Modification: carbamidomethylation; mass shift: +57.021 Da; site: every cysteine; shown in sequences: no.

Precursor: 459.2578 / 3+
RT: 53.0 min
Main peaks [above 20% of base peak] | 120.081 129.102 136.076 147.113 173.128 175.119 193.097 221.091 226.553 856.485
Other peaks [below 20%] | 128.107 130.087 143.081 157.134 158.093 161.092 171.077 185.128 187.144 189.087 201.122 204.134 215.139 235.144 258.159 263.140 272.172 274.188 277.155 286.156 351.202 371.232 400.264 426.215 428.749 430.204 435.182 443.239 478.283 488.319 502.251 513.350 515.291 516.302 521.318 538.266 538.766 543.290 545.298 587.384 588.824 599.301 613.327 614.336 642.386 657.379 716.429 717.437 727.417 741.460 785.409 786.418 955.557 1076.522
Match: SIGYVDVELKPR (0.99)
Modifications: none
Molecular formula: C62H102N16O19
Calculated monoisotopic mass: 1374.7507 Da
Bond coverage: 9 of 11
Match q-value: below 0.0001
Protein's organism: Fervidobacterium pennivorans
Termini: one end was not made by the enzyme
Residues whose order the peaks leave open: S1-I2, G3-Y4
Peak labels: imm(Y) at 136.076 | y1-NH3 at 158.093 | a2 at 173.128 | y1 at 175.119 | b2 at 201.122 | y2 at 272.172 | y6^2 at 371.232 | y3 at 400.264 | y7^2 at 428.749 | y8^2 at 478.283 | y4 at 513.350 | y5 at 642.386 | y6 at 741.460 | y7 at 856.485 | y8 at 955.557

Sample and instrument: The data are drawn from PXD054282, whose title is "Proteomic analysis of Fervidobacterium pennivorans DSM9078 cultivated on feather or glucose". Species: Fervidobacterium pennivorans DSM 9078. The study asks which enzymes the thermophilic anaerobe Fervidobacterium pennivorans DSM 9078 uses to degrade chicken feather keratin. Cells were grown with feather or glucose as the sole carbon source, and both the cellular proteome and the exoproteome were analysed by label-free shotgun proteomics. Enzyme used for proteolysis: trypsin. Acquired on Orbitrap Exploris 480.